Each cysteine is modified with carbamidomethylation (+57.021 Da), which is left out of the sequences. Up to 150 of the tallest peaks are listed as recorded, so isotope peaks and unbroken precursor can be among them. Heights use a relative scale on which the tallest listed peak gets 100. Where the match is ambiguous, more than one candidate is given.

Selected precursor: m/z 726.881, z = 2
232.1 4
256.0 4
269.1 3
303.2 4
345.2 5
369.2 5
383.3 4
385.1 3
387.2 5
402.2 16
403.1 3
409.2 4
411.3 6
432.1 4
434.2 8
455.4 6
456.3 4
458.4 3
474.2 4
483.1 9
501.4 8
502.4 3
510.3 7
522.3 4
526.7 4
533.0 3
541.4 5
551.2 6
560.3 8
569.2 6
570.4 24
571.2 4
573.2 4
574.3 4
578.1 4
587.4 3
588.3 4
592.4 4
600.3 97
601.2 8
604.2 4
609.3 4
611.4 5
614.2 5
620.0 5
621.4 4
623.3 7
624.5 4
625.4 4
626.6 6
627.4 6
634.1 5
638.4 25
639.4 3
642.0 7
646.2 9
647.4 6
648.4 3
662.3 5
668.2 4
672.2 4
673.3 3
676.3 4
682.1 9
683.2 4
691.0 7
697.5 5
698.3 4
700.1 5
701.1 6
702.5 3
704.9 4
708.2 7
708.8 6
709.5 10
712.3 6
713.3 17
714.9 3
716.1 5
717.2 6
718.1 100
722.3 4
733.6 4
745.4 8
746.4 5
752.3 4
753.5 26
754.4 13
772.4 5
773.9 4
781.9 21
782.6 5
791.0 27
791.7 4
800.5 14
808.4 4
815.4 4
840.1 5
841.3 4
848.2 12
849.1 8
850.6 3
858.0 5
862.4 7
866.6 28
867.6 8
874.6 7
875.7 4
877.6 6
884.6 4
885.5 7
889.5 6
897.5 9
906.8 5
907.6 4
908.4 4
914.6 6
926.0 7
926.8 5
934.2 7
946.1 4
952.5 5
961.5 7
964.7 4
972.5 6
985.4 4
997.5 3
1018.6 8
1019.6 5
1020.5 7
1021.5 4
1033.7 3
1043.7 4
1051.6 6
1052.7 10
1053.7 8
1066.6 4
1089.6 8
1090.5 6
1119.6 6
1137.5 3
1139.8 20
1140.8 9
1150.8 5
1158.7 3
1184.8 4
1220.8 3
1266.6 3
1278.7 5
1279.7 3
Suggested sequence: EAISWLDHVVQR, 0.99
Chemical formula: C65H101N19O19; Neutral mass: 1451.747 Da; Order not shown by the fragments: E1-I3
Fragment assignments: y2 at 303.2; b4-H2O at 383.3; y3 at 402.2; y3 M+1 at 403.1; y4 at 501.4; y4 M+1 at 502.4; y9^2 or b5-NH3 at 570.4; b5 at 587.4; y5 at 638.4; y5 M+1 at 639.4; prec-H2O^2 at 718.1; y6 at 753.5; y6 M+1 at 754.4; b7 at 815.4; y7 at 866.6; y7 M+1 at 867.6; b8 at 952.5; b9 at 1051.6; y8 at 1052.7; y8 M+1 at 1053.7; y9 at 1139.8; y9 M+1 at 1140.8; b11 at 1278.7; b11 M+1 at 1279.7

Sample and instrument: Organism of origin: Cutibacterium granulosum DSM 20700. Digest: trypsin. Instrument: Orbitrap Fusion Lumos (fragmentation by CID). Fragment tolerance: 0.5 m/z.